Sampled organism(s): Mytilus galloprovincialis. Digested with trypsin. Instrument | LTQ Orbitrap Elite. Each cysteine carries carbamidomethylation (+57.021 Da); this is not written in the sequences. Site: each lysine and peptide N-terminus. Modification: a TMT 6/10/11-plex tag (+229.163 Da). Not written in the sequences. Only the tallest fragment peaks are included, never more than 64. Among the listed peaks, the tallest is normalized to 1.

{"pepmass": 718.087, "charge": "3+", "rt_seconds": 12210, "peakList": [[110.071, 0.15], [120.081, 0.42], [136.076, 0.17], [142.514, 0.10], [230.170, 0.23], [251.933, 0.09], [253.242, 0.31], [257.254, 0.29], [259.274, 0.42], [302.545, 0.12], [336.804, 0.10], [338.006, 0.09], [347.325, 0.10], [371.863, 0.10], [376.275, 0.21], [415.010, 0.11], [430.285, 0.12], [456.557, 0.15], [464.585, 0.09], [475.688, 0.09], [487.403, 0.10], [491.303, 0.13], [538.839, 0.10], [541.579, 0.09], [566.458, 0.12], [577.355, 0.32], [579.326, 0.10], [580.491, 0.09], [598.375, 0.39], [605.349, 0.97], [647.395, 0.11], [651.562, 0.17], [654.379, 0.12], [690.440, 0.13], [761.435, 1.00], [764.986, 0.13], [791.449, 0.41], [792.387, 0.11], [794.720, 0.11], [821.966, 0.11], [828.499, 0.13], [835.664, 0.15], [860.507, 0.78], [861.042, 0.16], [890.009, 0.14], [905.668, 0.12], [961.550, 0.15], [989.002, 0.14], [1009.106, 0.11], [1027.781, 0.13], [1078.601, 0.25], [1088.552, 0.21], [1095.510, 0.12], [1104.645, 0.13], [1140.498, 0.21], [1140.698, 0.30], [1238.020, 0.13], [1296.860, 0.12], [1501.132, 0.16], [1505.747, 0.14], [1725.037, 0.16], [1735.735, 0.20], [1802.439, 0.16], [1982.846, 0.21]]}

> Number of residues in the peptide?
17 residues.

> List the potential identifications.
SLPAYVFAIGIGSGVDK, 99%

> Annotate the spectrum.
120.081 imm(F)
136.076 imm(Y)
230.170 intact tag
376.275 y1+
430.285 b2+
491.303 y2+
598.375 b4+
647.395 y4+
761.435 b5+
791.449 y6+
860.507 b6+
961.550 y8+
1078.601 b8+

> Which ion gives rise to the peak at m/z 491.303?
m/z 491.303: y2+, the last 2 residues (DK), charge 1+.

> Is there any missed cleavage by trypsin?
No.

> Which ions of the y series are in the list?
y1, y2, y4, y6 and y8.